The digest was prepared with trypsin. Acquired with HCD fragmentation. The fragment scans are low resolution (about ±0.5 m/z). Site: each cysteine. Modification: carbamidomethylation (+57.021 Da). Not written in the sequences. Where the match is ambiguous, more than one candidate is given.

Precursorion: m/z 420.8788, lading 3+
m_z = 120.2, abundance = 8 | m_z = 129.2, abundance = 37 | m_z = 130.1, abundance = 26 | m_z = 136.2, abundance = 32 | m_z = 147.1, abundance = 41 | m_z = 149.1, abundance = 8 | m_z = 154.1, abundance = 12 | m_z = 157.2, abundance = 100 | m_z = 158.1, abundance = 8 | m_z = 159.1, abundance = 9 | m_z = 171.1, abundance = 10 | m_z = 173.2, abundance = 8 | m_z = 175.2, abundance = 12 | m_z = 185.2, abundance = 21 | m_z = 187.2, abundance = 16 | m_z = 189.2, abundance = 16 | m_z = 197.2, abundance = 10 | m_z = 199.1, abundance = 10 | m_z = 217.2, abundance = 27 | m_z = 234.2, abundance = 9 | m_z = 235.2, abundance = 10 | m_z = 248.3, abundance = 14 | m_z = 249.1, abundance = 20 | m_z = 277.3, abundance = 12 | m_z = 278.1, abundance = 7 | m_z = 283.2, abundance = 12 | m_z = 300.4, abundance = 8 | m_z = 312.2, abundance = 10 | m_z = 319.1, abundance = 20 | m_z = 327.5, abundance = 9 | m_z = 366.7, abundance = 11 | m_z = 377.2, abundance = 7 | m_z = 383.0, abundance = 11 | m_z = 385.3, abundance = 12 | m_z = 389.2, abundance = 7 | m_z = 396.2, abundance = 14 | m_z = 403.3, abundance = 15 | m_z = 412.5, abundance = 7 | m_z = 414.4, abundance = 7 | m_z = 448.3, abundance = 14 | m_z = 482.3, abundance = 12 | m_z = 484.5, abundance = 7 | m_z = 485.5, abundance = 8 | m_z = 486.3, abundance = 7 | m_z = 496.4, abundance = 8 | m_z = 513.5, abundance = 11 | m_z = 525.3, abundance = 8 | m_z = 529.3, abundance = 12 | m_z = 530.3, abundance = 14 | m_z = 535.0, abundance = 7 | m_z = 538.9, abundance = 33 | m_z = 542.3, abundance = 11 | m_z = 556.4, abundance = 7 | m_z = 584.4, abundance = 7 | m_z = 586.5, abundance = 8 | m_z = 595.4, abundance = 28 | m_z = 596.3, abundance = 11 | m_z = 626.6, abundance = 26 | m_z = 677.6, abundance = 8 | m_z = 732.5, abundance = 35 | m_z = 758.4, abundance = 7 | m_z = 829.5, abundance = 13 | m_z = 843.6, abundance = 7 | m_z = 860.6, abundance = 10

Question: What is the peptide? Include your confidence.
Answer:
* ALSEQHFEATK: 0.99

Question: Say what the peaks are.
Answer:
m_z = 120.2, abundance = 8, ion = F immonium | m_z = 129.2, abundance = 37, ion = y1-H2O | m_z = 130.1, abundance = 26, ion = unassigned | m_z = 136.2, abundance = 32, ion = unassigned | m_z = 147.1, abundance = 41, ion = y1 | m_z = 149.1, abundance = 8, ion = unassigned | m_z = 154.1, abundance = 12, ion = unassigned | m_z = 157.2, abundance = 100, ion = a2 | m_z = 158.1, abundance = 8, ion = unassigned | m_z = 159.1, abundance = 9, ion = unassigned | m_z = 171.1, abundance = 10, ion = unassigned | m_z = 173.2, abundance = 8, ion = unassigned | m_z = 175.2, abundance = 12, ion = unassigned | m_z = 185.2, abundance = 21, ion = b2 | m_z = 187.2, abundance = 16, ion = unassigned | m_z = 189.2, abundance = 16, ion = unassigned | m_z = 197.2, abundance = 10, ion = unassigned | m_z = 199.1, abundance = 10, ion = unassigned | m_z = 217.2, abundance = 27, ion = unassigned | m_z = 234.2, abundance = 9, ion = unassigned | m_z = 235.2, abundance = 10, ion = unassigned | m_z = 248.3, abundance = 14, ion = y2 | m_z = 249.1, abundance = 20, ion = unassigned | m_z = 277.3, abundance = 12, ion = unassigned | m_z = 278.1, abundance = 7, ion = unassigned | m_z = 283.2, abundance = 12, ion = unassigned | m_z = 300.4, abundance = 8, ion = unassigned | m_z = 312.2, abundance = 10, ion = unassigned | m_z = 319.1, abundance = 20, ion = y3 | m_z = 327.5, abundance = 9, ion = unassigned | m_z = 366.7, abundance = 11, ion = y6++ | m_z = 377.2, abundance = 7, ion = unassigned | m_z = 383.0, abundance = 11, ion = unassigned | m_z = 385.3, abundance = 12, ion = unassigned | m_z = 389.2, abundance = 7, ion = unassigned | m_z = 396.2, abundance = 14, ion = unassigned | m_z = 403.3, abundance = 15, ion = unassigned | m_z = 412.5, abundance = 7, ion = unassigned | m_z = 414.4, abundance = 7, ion = unassigned | m_z = 448.3, abundance = 14, ion = y4 | m_z = 482.3, abundance = 12, ion = unassigned | m_z = 484.5, abundance = 7, ion = unassigned | m_z = 485.5, abundance = 8, ion = unassigned | m_z = 486.3, abundance = 7, ion = unassigned | m_z = 496.4, abundance = 8, ion = unassigned | m_z = 513.5, abundance = 11, ion = unassigned | m_z = 525.3, abundance = 8, ion = unassigned | m_z = 529.3, abundance = 12, ion = b5 | m_z = 530.3, abundance = 14, ion = unassigned | m_z = 535.0, abundance = 7, ion = unassigned | m_z = 538.9, abundance = 33, ion = y9++ | m_z = 542.3, abundance = 11, ion = unassigned | m_z = 556.4, abundance = 7, ion = unassigned | m_z = 584.4, abundance = 7, ion = unassigned | m_z = 586.5, abundance = 8, ion = y10-H2O++ | m_z = 595.4, abundance = 28, ion = y5 or y10++ | m_z = 596.3, abundance = 11, ion = unassigned | m_z = 626.6, abundance = 26, ion = unassigned | m_z = 677.6, abundance = 8, ion = unassigned | m_z = 732.5, abundance = 35, ion = y6 | m_z = 758.4, abundance = 7, ion = unassigned | m_z = 829.5, abundance = 13, ion = unassigned | m_z = 843.6, abundance = 7, ion = unassigned | m_z = 860.6, abundance = 10, ion = y7